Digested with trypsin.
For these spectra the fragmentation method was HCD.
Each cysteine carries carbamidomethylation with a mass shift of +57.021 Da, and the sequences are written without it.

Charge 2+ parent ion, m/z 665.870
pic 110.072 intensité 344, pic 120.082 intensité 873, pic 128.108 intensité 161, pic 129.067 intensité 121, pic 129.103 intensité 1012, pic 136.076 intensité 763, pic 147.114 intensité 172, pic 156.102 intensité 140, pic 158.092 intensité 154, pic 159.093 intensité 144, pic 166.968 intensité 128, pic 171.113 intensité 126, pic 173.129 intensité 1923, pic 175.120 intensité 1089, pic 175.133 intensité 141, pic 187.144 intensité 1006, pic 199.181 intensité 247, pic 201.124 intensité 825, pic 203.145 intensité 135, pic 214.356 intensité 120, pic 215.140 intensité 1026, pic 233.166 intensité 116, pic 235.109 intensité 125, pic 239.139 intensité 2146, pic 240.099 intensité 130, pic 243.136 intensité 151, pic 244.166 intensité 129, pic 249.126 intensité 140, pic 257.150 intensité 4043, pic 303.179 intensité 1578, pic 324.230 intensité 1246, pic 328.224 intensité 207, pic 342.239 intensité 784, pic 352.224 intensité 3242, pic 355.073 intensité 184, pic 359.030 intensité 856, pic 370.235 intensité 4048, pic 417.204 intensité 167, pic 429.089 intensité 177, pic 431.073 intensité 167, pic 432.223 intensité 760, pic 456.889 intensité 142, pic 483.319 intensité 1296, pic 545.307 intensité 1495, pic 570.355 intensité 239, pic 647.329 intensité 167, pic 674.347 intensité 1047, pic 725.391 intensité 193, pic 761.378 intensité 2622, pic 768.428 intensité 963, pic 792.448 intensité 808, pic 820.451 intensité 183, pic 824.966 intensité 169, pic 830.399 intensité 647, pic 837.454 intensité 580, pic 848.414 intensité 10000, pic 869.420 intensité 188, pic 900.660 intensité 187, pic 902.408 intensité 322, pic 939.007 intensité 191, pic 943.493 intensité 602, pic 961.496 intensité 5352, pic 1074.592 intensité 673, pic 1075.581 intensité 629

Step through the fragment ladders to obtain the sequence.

In neutral form, the 2+ precursor at m/z 665.870 has a mass of 1329.725 Da.

y series, reading in from the C-terminus, initial value water plus a proton (19.018):
y1 175.120: +156.102 = R
y2 303.179: +128.059 = Q
y3 432.223: +129.044 = E
y4 545.307: +113.084 = L/I
y5 674.347: +129.040 = E
y6 761.378: +87.031 = S
y7 848.414: +87.036 = S
y8 961.496: +113.082 = L/I
y9 1074.592: +113.096 = L/I
Taking the last y ion from MH+ leaves 256.14 = maybe K + Q; order not shown

b ladder (N-terminus first), start = proton (1.007):
b1 156.102: +155.095 = L/I with the terminal +42.01
b2 257.150: +101.048 = T
b3 370.235: +113.085 = L/I
b4 483.319: +113.084 = L/I
b5 570.355: +87.036 = S

The peptide assignment is [+42.0106]-LTLLSSELEQR, for which the calculated mass is 1329.714 Da. The mass differences alone cannot distinguish L from I.

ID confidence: probable
Assigned peaks:
848.41	y(7)
961.50	y(8)
370.24	b(3)
257.15	b(2)
352.22	b(3)-H2O
761.38	y(6)
239.14	b(2)-H2O
173.13	int LS-CO
303.18	y(2)
545.31	y(4)
483.32	b(4)
175.12	y(1)
674.35	y(5)
215.14	int TL
187.14	int TL-CO
768.43	b(7)-H2O
201.12	int LS
342.24	a(3)
432.22	y(3)
1074.59	y(9)
830.40	y(7)-H2O
943.49	y(8)-H2O
570.36	b(5)
328.22	int TLL
128.11	a(1)
158.09	y(1)-NH3
243.14	int EL
156.10	b(1)